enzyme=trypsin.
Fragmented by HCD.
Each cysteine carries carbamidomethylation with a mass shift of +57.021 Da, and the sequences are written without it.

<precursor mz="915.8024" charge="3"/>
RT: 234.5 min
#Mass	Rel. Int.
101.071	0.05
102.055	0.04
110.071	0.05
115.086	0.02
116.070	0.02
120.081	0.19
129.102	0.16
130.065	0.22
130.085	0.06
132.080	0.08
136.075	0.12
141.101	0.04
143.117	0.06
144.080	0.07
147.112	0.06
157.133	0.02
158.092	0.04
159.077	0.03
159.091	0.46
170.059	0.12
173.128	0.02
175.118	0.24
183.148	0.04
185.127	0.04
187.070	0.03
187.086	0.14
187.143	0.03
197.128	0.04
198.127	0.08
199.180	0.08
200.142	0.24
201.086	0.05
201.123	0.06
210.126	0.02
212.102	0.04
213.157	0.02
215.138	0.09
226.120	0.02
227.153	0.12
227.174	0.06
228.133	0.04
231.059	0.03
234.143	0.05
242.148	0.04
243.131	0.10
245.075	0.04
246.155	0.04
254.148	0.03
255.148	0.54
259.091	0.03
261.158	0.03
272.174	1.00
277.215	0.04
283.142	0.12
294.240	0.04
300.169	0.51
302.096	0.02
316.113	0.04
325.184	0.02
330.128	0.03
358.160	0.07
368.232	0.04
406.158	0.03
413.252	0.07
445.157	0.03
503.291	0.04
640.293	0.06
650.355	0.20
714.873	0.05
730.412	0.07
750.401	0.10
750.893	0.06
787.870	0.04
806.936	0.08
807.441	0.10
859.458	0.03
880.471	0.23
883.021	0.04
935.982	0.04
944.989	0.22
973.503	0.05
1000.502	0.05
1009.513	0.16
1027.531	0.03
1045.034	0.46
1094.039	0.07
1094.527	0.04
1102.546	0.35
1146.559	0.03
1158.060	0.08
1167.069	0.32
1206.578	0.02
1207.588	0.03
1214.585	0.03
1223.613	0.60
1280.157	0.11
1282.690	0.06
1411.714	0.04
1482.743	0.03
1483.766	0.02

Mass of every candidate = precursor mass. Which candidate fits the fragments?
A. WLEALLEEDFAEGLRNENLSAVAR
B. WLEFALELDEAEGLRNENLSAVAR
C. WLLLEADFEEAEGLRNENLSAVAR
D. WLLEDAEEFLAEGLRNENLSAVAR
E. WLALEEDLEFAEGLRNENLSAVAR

D = WLLEDAEEFLAEGLRNENLSAVAR.

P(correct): 99%
Interpreted peaks: 102.055: immonium E, 120.081: immonium F, 157.133: internal LA-CO, 158.092: y1-NH3, 159.077: internal SA, 159.091: immonium W, 173.128: internal LS-CO, 175.118: y1, 185.127: internal LA, 187.070: internal DA, 199.180: internal LL-CO, 201.086: internal AE, 201.123: internal LS, 215.138: internal LE-CO, 227.174: internal LL, 228.133: internal NL, 242.148: internal AVA, 243.131: internal LE, 245.075: internal ED, 246.155: y2, 259.091: internal EE, 261.158: internal FL, 272.174: a2, 300.169: b2, 316.113: internal EDA, 330.128: internal AEE, 358.160: internal LED, 406.158: internal EEF, 413.252: b3, 445.157: internal EDAE, 503.291: y5, 650.355: y12++, 714.873: y13++, 730.412: y7, 750.401: y14++, 806.936: y15++, 807.441: y15++ isotope, 859.458: y8, 880.471: y16++, 935.982: y17-H2O++, 944.989: y17++, 973.503: y9, 1000.502: y18-H2O++, 1009.513: y18++, 1045.034: y19++, 1094.039: y20-NH3++, 1102.546: y20++, 1158.060: y21-H2O++, 1167.069: y21++, 1223.613: y22++, 1280.157: y23++, 1282.690: y12-NH3, 1411.714: y13-NH3, 1482.743: y14-NH3